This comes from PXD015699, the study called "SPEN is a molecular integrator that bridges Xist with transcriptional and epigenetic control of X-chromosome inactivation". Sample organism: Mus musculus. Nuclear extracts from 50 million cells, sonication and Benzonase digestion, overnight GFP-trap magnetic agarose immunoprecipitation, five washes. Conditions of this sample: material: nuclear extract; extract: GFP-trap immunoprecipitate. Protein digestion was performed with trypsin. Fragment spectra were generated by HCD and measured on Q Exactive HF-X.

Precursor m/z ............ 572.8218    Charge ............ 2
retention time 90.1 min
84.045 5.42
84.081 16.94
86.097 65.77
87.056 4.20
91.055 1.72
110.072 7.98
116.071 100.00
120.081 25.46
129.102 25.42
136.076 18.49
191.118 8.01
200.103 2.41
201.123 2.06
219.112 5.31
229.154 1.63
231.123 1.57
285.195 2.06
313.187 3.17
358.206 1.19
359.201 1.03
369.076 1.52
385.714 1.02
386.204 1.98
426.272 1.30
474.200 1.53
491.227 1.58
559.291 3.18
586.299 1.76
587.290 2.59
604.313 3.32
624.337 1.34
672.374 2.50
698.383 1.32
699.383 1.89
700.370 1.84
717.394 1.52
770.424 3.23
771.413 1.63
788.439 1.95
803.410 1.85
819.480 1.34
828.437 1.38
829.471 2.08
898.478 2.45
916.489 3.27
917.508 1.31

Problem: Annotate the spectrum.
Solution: 116.071 (y1) | 229.154 (y2) | 219.112 (b2) | 491.227 (b5) | 604.313 (b6) | 717.394 (b7) | 788.439 (b8) | 916.489 (b10) | 474.200 (b5-17) | 586.299 (b6-18) | 587.290 (b6-17) | 699.383 (b7-18) | 700.370 (b7-17) | 770.424 (b8-18) | 771.413 (b8-17) | 898.478 (b10-18) | 191.118 (a2) | 200.103 (internal AAG) | 313.187 (internal LAAG) | 386.204 (internal TGNI) | 86.097 (immonium L/I) | 87.056 (immonium N) | 120.081 (immonium F)

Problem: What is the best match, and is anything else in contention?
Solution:
1) AFTGNILAAGLP (confidence 99%)

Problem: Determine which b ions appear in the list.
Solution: b2, b5, b6, b7, b8 and b10.